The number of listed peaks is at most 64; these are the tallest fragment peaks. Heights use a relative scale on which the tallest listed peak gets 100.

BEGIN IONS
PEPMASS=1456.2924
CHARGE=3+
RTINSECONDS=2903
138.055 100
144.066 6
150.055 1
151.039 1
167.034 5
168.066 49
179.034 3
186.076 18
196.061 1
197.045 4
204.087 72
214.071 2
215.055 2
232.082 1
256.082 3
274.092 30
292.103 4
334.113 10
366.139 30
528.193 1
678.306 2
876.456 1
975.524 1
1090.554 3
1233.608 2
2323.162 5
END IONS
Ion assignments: none made
Leading candidate: no confident match
Neutral mass: 4365.855 Da

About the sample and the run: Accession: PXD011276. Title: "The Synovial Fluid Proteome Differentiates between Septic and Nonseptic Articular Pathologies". The sample was sourced from Equus caballus. Recorded for this sample: material: synovial fluid; health: osteoarthritis; extract: ProteoMiner low-abundance protein enrichment, on-bead tryptic digest. Enzymatic digestion was performed using trypsin. Source instrument: Q Exactive.